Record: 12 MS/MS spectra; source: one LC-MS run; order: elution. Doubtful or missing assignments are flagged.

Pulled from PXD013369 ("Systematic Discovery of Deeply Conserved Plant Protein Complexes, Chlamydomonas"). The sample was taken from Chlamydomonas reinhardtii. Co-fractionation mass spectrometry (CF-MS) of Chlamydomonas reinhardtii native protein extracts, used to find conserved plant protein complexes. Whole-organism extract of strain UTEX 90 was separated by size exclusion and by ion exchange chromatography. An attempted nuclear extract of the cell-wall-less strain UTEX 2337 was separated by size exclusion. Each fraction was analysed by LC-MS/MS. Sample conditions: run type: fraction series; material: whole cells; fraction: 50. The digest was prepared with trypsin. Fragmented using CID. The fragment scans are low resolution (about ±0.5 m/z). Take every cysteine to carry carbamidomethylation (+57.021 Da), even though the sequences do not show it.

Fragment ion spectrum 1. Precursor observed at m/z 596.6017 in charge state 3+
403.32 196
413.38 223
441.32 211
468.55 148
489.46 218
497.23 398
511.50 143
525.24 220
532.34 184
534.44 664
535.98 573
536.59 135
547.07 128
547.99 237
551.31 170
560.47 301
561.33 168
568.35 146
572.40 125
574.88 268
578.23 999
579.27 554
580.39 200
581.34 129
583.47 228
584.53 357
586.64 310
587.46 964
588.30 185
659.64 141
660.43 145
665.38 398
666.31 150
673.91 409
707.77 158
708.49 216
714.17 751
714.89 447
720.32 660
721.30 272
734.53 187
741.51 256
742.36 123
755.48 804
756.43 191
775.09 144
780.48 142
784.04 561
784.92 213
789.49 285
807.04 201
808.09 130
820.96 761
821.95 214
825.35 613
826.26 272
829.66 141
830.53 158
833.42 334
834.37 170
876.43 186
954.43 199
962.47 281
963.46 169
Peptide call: GYVREDLECSHYMK isolated at M+1 (prob. 99%)
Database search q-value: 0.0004
Peak labels:
y(3): 441.32
y(8)++: 534.44
y(4): 578.23
y(5): 665.38
y(5) M+1: 666.31
b(11)++: 673.91
b(6): 720.32
b(6) M+1: 721.30
y(11)++: 734.53
b(12)++: 755.48
y(12)++: 784.04
b(13)++: 820.96
y(6): 825.35
y(6) M+1: 826.26
b(7): 833.42
b(7) M+1: 834.37
y(7): 954.43
b(8): 962.47
b(8) M+1: 963.46

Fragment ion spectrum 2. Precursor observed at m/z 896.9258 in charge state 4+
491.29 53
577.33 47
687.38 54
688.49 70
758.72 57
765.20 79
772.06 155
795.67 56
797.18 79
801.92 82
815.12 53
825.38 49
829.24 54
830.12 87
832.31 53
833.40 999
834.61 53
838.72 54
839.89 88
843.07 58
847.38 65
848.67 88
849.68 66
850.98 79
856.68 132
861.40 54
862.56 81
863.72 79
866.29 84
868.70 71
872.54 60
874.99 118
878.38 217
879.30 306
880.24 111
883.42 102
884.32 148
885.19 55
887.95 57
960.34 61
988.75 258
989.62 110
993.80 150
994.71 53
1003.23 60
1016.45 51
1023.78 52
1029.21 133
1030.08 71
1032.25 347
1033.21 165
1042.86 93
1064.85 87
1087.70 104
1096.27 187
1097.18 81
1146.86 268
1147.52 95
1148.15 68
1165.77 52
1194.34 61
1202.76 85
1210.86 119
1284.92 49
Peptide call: NNTKENDVTFQTQSGNFDNRPHSFQVYAPAR isolated at M+2 (prob. 85%); else something else (prob. 15%)
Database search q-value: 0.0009
Peak labels:
y(5): 577.33
y(13)++: 772.06
y(22)+++: 856.68
b(23)+++: 878.38
y(17)++: 988.75
b(9): 1016.45
y(18)++: 1032.25
y(27)+++: 1042.86
y(19)++: 1096.27
y(20)++: 1146.86
y(21)++: 1210.86

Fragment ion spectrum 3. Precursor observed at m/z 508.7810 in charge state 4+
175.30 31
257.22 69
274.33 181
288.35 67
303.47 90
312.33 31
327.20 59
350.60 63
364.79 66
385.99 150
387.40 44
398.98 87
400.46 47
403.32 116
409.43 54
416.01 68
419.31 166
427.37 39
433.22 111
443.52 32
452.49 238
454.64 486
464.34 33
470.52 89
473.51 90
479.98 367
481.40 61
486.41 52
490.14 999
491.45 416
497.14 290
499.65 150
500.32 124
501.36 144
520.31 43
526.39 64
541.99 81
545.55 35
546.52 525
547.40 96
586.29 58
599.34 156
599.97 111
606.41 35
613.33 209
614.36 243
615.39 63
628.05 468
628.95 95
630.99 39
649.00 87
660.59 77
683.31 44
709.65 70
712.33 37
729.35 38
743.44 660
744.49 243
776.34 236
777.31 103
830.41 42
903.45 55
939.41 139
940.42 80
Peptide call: DRVELYYLAHAGRPLTR isolated at M+2 (prob. 99%)
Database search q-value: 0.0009
Peak labels:
y(8)+++: 303.47
y(7)++: 385.99
y(8)++: 454.64
b(7)++: 470.52
y(12)+++: 473.51
y(4): 486.41
y(9)++: 490.14
b(4): 500.32
y(10)++: 546.52
b(5): 613.33
y(11)++: 628.05
b(10)++: 630.99
y(12)++: 709.65
b(6): 776.34
b(6) M+1: 777.31
y(14)++: 830.41
b(7): 939.41
b(7) M+1: 940.42

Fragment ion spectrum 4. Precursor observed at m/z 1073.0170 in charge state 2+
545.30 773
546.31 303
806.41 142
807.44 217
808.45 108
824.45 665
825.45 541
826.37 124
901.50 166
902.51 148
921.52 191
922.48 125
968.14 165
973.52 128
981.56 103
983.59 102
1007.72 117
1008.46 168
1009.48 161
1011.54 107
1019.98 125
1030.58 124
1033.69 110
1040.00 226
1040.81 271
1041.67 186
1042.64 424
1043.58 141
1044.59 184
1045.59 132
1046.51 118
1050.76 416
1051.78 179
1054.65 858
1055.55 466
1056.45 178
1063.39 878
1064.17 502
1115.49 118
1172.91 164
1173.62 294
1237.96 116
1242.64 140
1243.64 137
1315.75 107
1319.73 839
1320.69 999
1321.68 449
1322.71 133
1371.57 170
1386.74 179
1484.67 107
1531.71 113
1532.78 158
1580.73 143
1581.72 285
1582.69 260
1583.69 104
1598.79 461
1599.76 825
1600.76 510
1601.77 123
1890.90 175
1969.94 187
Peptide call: RPAWTPDMSAEQLDLQER isolated at M+2 (prob. 75%); else RPAWTPDMSAEQ[Deamidated]LDLQER isolated at M+1 (prob. 15%)
Peak labels (best match):
y(4): 545.30
y(4) M+1: 546.31
b(7)-H2O: 806.41
b(7)-NH3: 807.44
b(7)-NH3 M+1: 808.45
b(7): 824.45
y(7): 901.50
y(8): 1030.58
b(9): 1042.64
b(9) M+1: 1043.58
prec-H2O++: 1063.39
b(11): 1242.64
b(11) M+1: 1243.64
y(11): 1319.73
y(13): 1531.71
b(14)-H2O: 1580.73
b(14)-NH3: 1581.72
b(14)-NH3 M+1: 1582.69
b(14): 1598.79
y(17)-NH3: 1969.94

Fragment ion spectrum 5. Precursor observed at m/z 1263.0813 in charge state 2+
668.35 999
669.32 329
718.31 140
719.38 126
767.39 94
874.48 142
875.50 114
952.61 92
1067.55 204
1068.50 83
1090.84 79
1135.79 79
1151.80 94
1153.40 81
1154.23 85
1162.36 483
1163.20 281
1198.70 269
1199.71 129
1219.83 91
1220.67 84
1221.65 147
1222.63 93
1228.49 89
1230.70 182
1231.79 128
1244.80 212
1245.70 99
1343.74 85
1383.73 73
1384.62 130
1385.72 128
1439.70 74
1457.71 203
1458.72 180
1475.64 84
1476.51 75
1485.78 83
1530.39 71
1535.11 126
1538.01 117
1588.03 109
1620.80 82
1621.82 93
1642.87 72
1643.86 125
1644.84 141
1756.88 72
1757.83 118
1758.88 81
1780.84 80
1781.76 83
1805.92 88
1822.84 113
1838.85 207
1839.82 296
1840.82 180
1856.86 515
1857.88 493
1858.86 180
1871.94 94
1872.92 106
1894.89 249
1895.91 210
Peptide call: SGTVWVN[Deamidated]CYNLYDNAVPFGGYK (prob. 80%); else SGTVWVNCYNLYDNAVPFGGYK isolated at M+1 (prob. 5%)
Peak labels (best match):
y(6): 668.35
y(6) M+1: 669.32
y(7): 767.39
y(9): 952.61
y(10): 1067.55
b(9): 1068.50
y(21)++: 1219.83
y(11): 1230.70
y(11) M+1: 1231.79
y(12): 1343.74
y(13)-H2O: 1439.70
y(13): 1457.71
y(14): 1620.80
y(14) M+1: 1621.82
y(15): 1780.84
y(15) M+1: 1781.76
b(16)-H2O: 1839.82
y(16): 1895.91

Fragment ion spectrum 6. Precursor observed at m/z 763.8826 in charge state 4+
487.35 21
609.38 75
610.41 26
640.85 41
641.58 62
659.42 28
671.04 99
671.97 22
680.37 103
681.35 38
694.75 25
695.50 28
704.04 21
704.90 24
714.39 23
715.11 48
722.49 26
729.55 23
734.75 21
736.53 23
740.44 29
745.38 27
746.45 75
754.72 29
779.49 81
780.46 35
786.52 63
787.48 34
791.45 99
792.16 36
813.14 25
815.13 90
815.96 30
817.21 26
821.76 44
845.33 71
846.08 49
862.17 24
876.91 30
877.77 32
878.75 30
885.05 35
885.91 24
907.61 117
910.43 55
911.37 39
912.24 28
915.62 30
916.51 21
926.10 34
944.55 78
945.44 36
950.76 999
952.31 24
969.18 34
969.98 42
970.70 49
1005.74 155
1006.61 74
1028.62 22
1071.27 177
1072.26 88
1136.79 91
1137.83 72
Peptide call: DKYDVPLVADIHFQPTVAMMVADAFEK isolated at M+2 (prob. 90%)
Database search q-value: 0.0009
Peak labels:
y(5): 609.38
y(5) M+1: 610.41
b(18)+++: 671.04
y(6): 680.37
y(6) M+1: 681.35
y(7): 779.49
y(7) M+1: 780.46
b(21)+++: 791.45
b(22)+++: 815.13
y(8): 910.43
y(8) M+1: 911.37
b(18)++: 1005.74
b(19)++: 1071.27
b(20)++: 1136.79

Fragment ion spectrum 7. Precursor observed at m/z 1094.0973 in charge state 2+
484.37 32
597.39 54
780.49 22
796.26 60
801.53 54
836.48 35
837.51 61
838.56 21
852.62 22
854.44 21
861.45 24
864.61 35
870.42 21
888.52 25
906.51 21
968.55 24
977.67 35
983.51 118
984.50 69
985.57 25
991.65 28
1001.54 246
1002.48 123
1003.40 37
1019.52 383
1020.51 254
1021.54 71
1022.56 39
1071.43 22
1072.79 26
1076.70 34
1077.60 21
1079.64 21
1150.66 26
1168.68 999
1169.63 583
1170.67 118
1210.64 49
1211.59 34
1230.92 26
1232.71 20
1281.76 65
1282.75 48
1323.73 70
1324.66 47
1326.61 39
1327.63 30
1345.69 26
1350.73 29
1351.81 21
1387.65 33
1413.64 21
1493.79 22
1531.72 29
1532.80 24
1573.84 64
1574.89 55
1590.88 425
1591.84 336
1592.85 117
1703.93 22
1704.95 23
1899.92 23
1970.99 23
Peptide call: IQELLPGILNQMGPDSLVHL (prob. 90%)
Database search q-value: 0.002
Cleavage: one end was not made by the enzyme
Peak labels:
b(4): 484.37
b(5): 597.39
y(7): 780.49
a(8): 836.48
y(8): 837.51
y(8) M+1: 838.56
y(16)++: 852.62
b(8): 864.61
y(9): 968.55
b(9): 977.67
b(19)-H2O++: 1019.52
y(10)-NH3: 1079.64
y(11): 1210.64
y(11) M+1: 1211.59
y(12): 1323.73
y(12) M+1: 1324.66
b(12): 1350.73
b(12) M+1: 1351.81
y(14): 1493.79
y(15)-NH3: 1573.84
y(15)-NH3 M+1: 1574.89
y(15): 1590.88
y(15) M+1: 1591.84
y(16): 1703.93
y(16) M+1: 1704.95

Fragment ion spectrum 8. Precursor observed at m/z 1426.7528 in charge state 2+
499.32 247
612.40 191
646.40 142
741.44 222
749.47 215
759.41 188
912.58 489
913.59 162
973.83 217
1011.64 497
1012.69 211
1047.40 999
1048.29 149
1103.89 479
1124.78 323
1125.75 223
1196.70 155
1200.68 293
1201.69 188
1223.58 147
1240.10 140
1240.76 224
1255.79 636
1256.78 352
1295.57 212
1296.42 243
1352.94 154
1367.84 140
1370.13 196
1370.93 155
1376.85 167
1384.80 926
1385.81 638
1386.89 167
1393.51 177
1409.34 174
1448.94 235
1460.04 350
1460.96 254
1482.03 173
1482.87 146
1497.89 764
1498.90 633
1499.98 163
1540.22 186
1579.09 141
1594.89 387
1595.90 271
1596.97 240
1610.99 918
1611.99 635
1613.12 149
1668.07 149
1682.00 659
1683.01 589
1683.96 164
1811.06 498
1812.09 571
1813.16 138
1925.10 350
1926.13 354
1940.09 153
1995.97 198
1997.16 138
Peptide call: IMQSWLPANEALLEMIVYHLPSPAK isolated at M+1 (prob. 99%)
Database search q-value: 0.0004
Peak labels:
y(5): 499.32
y(6): 612.40
b(5): 646.40
b(6)-H2O: 741.44
y(7): 749.47
b(6): 759.41
y(8): 912.58
y(8) M+1: 913.59
y(9): 1011.64
y(9) M+1: 1012.69
y(19)++: 1047.40
y(20)++: 1103.89
y(10): 1124.78
y(10) M+1: 1125.75
y(21)++: 1196.70
b(11)-H2O: 1223.58
y(11): 1255.79
y(11) M+1: 1256.78
y(12)-NH3: 1367.84
y(24)++: 1370.13
y(12): 1384.80
y(12) M+1: 1385.81
y(13): 1497.89
y(13) M+1: 1498.90
y(14): 1610.99
y(14) M+1: 1611.99
y(15): 1682.00
y(15) M+1: 1683.01
y(16): 1811.06
y(16) M+1: 1812.09
y(17): 1925.10
y(17) M+1: 1926.13
b(17): 1940.09

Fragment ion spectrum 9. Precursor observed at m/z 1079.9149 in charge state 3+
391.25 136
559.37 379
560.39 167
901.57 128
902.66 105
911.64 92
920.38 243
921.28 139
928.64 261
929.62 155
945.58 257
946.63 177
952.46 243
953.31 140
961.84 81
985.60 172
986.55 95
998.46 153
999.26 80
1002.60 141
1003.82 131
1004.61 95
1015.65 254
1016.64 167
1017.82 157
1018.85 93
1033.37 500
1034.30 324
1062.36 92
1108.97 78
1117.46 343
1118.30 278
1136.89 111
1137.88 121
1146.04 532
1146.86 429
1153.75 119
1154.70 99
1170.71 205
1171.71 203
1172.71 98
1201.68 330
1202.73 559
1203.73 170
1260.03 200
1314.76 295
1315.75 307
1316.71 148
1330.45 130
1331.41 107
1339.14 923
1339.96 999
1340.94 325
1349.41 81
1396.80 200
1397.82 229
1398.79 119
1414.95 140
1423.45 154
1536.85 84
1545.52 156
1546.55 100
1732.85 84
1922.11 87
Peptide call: LLNTLYNLGPAPEPN[Deamidated]LTVLWNDNLPAPFK isolated at M+2 (prob. 55%); else LLNTLYNLGPAPEPNLTVLWN[Deamidated]DNLPAPFK isolated at M+2 (prob. 20%); else LLNTLYNLGPAPEPNLTVLWNDN[Deamidated]LPAPFK isolated at M+2 (prob. 10%); else something else (prob. 15%)
Peak labels (best match):
y(3): 391.25
y(5): 559.37
y(5) M+1: 560.39
y(8): 901.57
y(16)-H2O++: 911.64
y(16)++: 920.38
b(8)-NH3: 928.64
b(8)-NH3 M+1: 929.62
b(8): 945.58
b(8) M+1: 946.63
b(18)++: 961.84
y(9)-NH3: 998.46
b(9): 1002.60
y(9): 1015.65
y(9) M+1: 1016.64
y(18)++: 1033.37
y(20)++: 1117.46
y(21)++: 1146.04
b(11)-NH3: 1153.75
b(11)-NH3 M+1: 1154.70
b(11): 1170.71
y(10): 1201.68
y(22)++: 1202.73
y(23)++: 1260.03
y(11): 1314.76
b(24)-H2O++: 1330.45
b(24)++: 1339.14
b(13): 1396.80
y(25)++: 1397.82
b(26)++: 1423.45
b(28)++: 1545.52
b(18): 1922.11

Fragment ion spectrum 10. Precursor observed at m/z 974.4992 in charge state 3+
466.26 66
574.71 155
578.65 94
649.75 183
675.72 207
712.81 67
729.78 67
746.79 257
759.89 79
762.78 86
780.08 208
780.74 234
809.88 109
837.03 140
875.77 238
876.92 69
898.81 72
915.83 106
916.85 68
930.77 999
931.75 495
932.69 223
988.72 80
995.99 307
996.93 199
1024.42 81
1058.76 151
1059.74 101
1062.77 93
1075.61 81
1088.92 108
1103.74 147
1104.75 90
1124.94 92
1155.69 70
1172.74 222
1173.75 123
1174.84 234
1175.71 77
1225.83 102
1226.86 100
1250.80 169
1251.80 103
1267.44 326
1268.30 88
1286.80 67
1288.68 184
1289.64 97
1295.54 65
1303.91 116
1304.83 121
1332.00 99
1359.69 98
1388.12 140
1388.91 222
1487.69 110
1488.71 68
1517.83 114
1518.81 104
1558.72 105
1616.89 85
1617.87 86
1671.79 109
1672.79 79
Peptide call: LGLALNFSVFYYEVMNQPALACSLAK isolated at M+2 (prob. 90%); else LGLALNFSVFYYEVMN[Deamidated]QPALACSLAK isolated at M+1 (prob. 5%)
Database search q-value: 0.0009
Peak labels (best match):
y(5): 578.65
y(6): 649.75
b(7): 729.78
y(7): 762.78
b(9)-NH3: 898.81
b(9): 915.83
b(9) M+1: 916.85
y(9): 930.77
b(17)++: 995.99
y(10): 1058.76
y(10) M+1: 1059.74
b(10): 1062.77
y(11)-NH3: 1155.69
y(11): 1172.74
y(11) M+1: 1173.75
b(11): 1225.83
b(23)++: 1295.54
y(12): 1303.91
b(12): 1388.91
b(13): 1517.83
b(13) M+1: 1518.81
b(14): 1616.89
b(14) M+1: 1617.87

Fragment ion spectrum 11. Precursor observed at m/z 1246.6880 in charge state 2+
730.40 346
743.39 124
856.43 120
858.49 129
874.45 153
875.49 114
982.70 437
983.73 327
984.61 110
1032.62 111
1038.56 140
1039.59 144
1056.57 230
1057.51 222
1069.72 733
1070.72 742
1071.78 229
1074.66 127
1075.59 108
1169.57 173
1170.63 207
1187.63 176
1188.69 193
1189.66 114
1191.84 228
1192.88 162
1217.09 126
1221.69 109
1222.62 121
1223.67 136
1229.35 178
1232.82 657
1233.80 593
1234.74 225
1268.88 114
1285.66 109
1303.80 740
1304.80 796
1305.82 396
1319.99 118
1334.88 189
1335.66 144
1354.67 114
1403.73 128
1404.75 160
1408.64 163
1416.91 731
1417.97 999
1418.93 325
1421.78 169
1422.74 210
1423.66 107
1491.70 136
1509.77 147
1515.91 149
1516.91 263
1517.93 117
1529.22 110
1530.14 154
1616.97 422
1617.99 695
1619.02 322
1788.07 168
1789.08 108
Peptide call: SLCDDLGITVIAYSPLALGILTGK isolated at M+2 (prob. 90%)
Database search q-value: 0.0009
Peak labels:
b(7)-H2O: 743.39
b(8)-H2O: 856.43
b(8): 874.45
y(10): 982.70
y(10) M+1: 983.73
b(10)-H2O: 1056.57
y(11): 1069.72
b(10): 1074.66
b(10) M+1: 1075.59
b(11)-H2O: 1169.57
b(11): 1187.63
y(12): 1232.82
y(12) M+1: 1233.80
y(13): 1303.80
b(13)-H2O: 1403.73
y(14): 1416.91
b(13): 1421.78
y(15): 1515.91
y(16): 1616.97

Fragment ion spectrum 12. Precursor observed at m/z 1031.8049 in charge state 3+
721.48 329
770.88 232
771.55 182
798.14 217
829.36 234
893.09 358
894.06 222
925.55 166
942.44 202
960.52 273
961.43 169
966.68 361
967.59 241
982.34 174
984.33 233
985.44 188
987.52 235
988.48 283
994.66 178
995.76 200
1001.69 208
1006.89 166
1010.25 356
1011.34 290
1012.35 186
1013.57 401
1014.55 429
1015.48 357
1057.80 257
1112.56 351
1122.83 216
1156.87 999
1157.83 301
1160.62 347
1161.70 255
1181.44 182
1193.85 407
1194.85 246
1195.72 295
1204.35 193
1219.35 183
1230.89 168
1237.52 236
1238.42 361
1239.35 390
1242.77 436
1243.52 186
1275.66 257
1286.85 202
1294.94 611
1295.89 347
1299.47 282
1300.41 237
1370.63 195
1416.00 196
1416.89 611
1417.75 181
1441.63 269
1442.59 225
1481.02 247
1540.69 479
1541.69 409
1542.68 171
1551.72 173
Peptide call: LTPWDGQDAQEEAVDEFSLDDILNEEL isolated at M+2 (prob. 90%)
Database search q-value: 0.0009
Peak labels:
b(13)++: 721.48
b(14)++: 770.88
b(16)++: 893.09
y(8)-H2O: 942.44
y(8): 960.52
y(8) M+1: 961.43
b(17)++: 966.68
b(9): 984.33
b(18)++: 1010.25
b(10): 1112.56
y(10): 1160.62
y(10) M+1: 1161.70
b(21)++: 1181.44
b(22)++: 1238.42
b(23)++: 1294.94
b(12): 1370.63
b(13): 1441.63
b(13) M+1: 1442.59
b(14): 1540.69
b(14) M+1: 1541.69
y(13): 1551.72